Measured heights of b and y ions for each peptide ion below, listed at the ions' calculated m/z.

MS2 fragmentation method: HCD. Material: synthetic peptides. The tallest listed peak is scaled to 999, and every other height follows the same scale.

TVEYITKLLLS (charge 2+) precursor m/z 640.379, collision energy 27
106.050	92	y1
201.123	999	b2
219.134	425	y2
330.166	480	b3
332.218	18	y3
394.268	16	y7++
418.232	49	b7++
445.302	13	y4
474.774	85	b8++
493.229	258	b4
531.316	73	b9++
540.321	26	y9++
573.397	143	y5
587.858	23	b10++
606.313	105	b5
674.445	455	y6
707.361	66	b6
787.529	334	y7
835.456	96	b7
948.540	378	b8
950.592	328	y8
1061.624	649	b9
1079.635	545	y9
1174.708	29	b10
1178.703	5	y10

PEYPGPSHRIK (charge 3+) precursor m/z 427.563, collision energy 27
147.113	109	y1
227.103	432	b2
260.197	38	y2
277.182	50	y4++
369.224	172	y6++
390.166	165	b3
397.735	192	y7++
416.298	40	y3
446.262	999	y8++
511.246	43	b9++
527.793	635	y9++
544.240	212	b5
553.357	126	y4
567.788	27	b10++
592.315	279	y10++
640.389	143	y5
737.442	71	y6
794.463	102	y7
891.516	77	y8

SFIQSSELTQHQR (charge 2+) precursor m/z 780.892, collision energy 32
175.119	115	y1
235.108	799	b2
303.178	196	y2
348.192	213	b3
391.717	10	y6++
440.236	236	y3
476.250	47	b4
499.754	28	y8++
543.270	70	y9++
563.282	40	b5
568.295	183	y4
607.300	151	y10++
663.842	198	y11++
669.343	351	y5
737.376	28	y12++
779.357	20	b7
782.427	291	y6
892.441	10	b8
911.469	237	y7
998.501	456	y8
1085.533	999	y9
1213.592	575	y10
1258.606	11	b11
1326.676	129	y11
1386.665	11	b12

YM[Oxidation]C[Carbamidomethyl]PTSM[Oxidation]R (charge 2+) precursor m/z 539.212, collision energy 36
175.119	159	y1
304.147	97	y5++
311.106	533	b2
322.154	16	y2
384.162	58	y6++
409.186	69	y3
457.680	18	y7++
471.137	67	b3
510.234	130	y4
607.287	999	y5
767.317	687	y6
914.353	26	y7

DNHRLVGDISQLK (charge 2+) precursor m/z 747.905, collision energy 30
147.113	477	y1
260.197	999	y2
454.223	341	b8++
475.287	382	y4
588.372	477	y5
618.310	799	b11++
674.852	555	b12++
690.391	820	y12++
735.390	202	b6
907.438	815	b8
1107.554	236	b10
1235.613	505	b11

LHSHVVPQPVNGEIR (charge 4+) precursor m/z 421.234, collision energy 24
175.119	23	y1
237.637	2	y4++
238.124	2	b4++
251.150	10	b2
287.658	12	b5++
288.203	68	y2
294.659	16	y5++
300.168	42	b8+++
332.519	9	b9+++
337.193	66	b6++
385.719	68	b7++
392.719	25	y7++
403.556	1	b11+++
417.246	11	y3
422.563	1	b12+++
449.748	999	b8++
474.267	108	y4
498.275	65	b9++
505.275	3	y9++
547.809	9	b10++
574.310	32	b5
588.310	833	y5
633.341	9	b12++
673.378	188	b6
687.378	15	y6
770.431	10	b7
784.431	9	y7
898.489	49	b8

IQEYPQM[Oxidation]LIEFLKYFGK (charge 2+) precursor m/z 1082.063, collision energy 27
204.134	144	y2
242.150	516	b2
351.203	215	y3
371.193	999	b3
514.266	281	y4
534.256	288	b4
642.361	226	y5
755.445	71	y6
766.913	31	y12++
815.439	829	y13++
896.971	538	y14++
902.513	154	y7
906.403	57	b7
961.492	375	y15++
1019.487	68	b8
1025.521	41	y16++
1031.556	194	y8
1132.571	54	b9
1144.640	129	y9
1257.724	95	y10
1261.613	45	b10
1404.760	76	y11
1408.682	56	b11
1532.818	55	y12
1629.871	927	y13
1792.934	44	y14
1812.924	32	b14
1921.977	125	y15

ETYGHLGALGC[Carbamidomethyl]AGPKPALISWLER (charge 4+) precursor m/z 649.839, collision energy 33
175.119	144	y1
209.126	8	y3++
231.098	38	b2
302.166	43	y4++
304.162	150	y2
345.682	49	y5++
402.224	16	y6++
417.246	483	y3
537.265	5	b16+++
542.811	16	y9++
580.264	6	b11++
588.241	36	b5
603.325	385	y4
606.859	6	y10++
683.896	56	y12++
690.357	999	y5
701.325	46	b6
716.058	23	y20+++
719.414	108	y13++
735.065	16	y21+++
756.867	6	b15++
758.347	27	b7
789.419	29	y22+++
799.430	56	y14++
803.441	135	y6
823.102	13	y23+++
827.940	123	y15++
829.384	55	b8
840.912	58	b17++
884.482	35	y16++
897.454	73	b18++
916.525	18	y7
920.001	13	y17++
942.468	44	b9
948.512	74	y18++
953.996	11	b19++
987.562	8	y8
997.512	9	b20++
999.489	20	b10
1005.054	25	y19++
1084.615	111	y9
1159.520	15	b11
1230.557	29	b12
1287.579	28	b13
1309.763	7	y11
1366.784	6	y12
1384.631	19	b14
1512.726	6	b15

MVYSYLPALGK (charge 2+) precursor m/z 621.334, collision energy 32
147.113	17	y1
204.134	64	y2
231.116	448	b2
317.218	119	y3
388.255	31	y4
394.180	58	b3
481.212	19	b4
485.308	999	y5
506.279	5	y9++
598.392	220	y6
761.456	220	y7
848.488	386	y8
1011.551	503	y9
1110.619	42	y10

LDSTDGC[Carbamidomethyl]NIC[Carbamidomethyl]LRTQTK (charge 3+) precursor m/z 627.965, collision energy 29
147.113	79	y1
229.118	450	b2
248.160	81	y2
316.150	56	b3
376.219	10	y3
417.198	13	b4
453.745	24	y7++
477.267	45	y4
510.287	16	y8++
532.225	25	b5
567.308	80	y9++
633.368	68	y5
647.324	105	y10++
675.834	628	y11++
733.348	625	y12++
746.452	46	y6
783.872	296	y13++
827.388	999	y14++
863.320	12	b8
868.391	15	b15++
884.901	620	y15++
906.483	170	y7
1019.567	44	y8
1133.609	45	y9
1350.662	14	y11
1465.689	11	y12

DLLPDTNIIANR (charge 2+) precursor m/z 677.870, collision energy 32
175.119	34	y1
229.118	541	b2
289.162	21	y2
342.202	49	b3
360.199	96	y3
473.283	183	y4
507.272	346	y9++
563.814	52	y10++
586.367	62	y5
655.330	8	b6
700.410	78	y6
801.458	257	y7
916.485	148	y8
995.541	14	b9
1013.537	999	y9
1126.621	29	y10

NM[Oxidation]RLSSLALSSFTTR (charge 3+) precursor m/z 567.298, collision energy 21
175.119	44	y1
377.214	120	y3
406.219	272	y7++
409.713	231	b7++
441.738	79	y8++
445.232	750	b8++
501.774	383	b9++
524.283	346	y4
545.290	352	b10++
611.315	496	y5
662.340	71	b12++
698.347	999	y6
811.431	350	y7
818.419	221	b7
882.468	121	y8
889.456	452	b8
1002.540	106	b9

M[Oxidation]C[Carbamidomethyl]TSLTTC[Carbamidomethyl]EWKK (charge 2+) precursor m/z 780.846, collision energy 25
147.113	287	y1
275.208	274	y2
308.073	823	b2
409.121	243	b3
461.287	237	y3
590.330	127	y4
627.313	116	y10++
707.329	173	y11++
710.285	163	b6
750.360	177	y5
851.408	434	y6
952.456	999	y7
1065.540	444	y8
1152.572	580	y9
1253.620	865	y10
1413.650	158	y11

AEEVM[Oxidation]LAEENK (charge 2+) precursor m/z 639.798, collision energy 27
147.113	132	y1
201.087	952	b2
261.156	251	y2
330.130	749	b3
390.198	204	y3
425.702	102	y7++
429.198	227	b4
475.237	209	y8++
519.241	461	y4
539.758	124	y9++
576.233	165	b5
590.278	778	y5
604.279	67	y10++
689.317	146	b6
703.362	615	y6
760.355	115	b7
850.398	999	y7
889.397	68	b8
949.466	524	y8
1018.440	42	b9
1078.509	509	y9